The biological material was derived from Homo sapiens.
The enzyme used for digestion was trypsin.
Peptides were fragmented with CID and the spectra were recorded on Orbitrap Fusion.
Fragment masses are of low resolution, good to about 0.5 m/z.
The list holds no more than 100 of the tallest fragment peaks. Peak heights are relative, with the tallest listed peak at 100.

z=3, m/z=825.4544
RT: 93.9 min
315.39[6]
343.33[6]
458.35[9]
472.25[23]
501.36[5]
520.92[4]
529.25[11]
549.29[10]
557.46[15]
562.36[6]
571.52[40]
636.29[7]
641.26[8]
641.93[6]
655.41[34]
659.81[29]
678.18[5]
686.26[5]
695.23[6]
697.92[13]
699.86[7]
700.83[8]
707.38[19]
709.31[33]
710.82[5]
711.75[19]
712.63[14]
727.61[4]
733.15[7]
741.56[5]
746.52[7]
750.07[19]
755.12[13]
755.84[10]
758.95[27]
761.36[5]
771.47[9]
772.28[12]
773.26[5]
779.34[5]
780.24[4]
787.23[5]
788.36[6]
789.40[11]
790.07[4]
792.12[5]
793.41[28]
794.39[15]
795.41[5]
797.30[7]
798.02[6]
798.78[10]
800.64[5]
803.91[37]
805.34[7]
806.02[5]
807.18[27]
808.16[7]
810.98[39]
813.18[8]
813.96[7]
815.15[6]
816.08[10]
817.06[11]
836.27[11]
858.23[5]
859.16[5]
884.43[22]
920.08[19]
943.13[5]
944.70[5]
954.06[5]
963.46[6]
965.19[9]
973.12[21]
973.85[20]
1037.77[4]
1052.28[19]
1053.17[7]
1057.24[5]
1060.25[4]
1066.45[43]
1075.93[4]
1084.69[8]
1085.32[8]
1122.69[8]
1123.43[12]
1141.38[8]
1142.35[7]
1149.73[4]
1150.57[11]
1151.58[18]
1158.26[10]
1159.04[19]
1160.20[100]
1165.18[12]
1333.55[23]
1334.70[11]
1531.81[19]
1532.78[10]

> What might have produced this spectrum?
[+229.1629]-IGEGK[+229.1629]PTPALSEEASSSSIR (99%)

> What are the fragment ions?
b1+ 343.33
b5++ 472.25
a3+ 501.36
b6++ 520.92
b3+ 529.25
y5+ 549.29
b7++ 571.52
y6+ 636.29
b9++ 655.41
y7+ 707.38
y14-NH3++ or y14-H2O++ 709.31
b10++ or y19+++ 711.75
b11++ 755.84
b12-H2O++ 810.98
y8+ 836.27
b13++ 884.43
b14++ 920.08
b15++ 963.46
y17++ 973.85
y10+ 1052.28
y10+ 13C 1053.17
y19++ 1066.45
b19++ 1150.57
y13+ 1333.55
y13+ 13C 1334.70
y15+ 1531.81
y15+ 13C 1532.78

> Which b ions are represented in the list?
b1, b3, b5, b6, b7, b9, b11, b13, b14, b15 and b19.

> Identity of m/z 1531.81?
That's y15+ at m/z 1531.81, in other words the last 15 residues (PTPALSEEASSSSIR), charge 1+.